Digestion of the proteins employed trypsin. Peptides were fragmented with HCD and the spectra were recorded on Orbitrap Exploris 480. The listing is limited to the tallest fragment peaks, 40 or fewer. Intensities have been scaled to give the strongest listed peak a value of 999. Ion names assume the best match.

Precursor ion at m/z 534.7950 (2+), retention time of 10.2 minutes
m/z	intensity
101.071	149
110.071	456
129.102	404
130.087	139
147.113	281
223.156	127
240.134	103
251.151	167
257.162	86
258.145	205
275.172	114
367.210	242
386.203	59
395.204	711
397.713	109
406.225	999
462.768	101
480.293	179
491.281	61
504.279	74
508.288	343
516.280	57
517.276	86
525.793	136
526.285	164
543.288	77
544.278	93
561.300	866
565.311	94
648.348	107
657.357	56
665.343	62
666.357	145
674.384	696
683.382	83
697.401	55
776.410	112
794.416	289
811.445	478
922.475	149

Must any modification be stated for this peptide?
Negative.

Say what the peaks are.
y1	147.113
y2	275.172
y4	504.279
y5	561.300
y6	674.384
y7	811.445
y7^2	406.225
y8^2	462.768
y9^2	491.281
b3	258.145
b4	395.204
b5	508.288
b6	565.311
b7	666.357
b8	794.416
b8^2	397.713
b9	922.475
y1-H2O	129.102
y1-NH3	130.087
y2-H2O	257.162
y3-NH3	386.203
y5-H2O	543.288
y5-NH3	544.278
y6-NH3	657.357
b3-H2O	240.134
b7-H2O	648.348
b8-H2O	776.410
a4	367.210
a5	480.293
precursor-H2O^2	525.793
precursor-NH3^2	526.285
internal IH-CO	223.156
internal IH	251.151
immonium Q	101.071
immonium H	110.071

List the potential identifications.
1. SGIHIGTQQK - 0.99

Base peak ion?
The ion y7^2 accounts for m/z 406.225: the last 7 residues (HIGTQQK), charge 2+.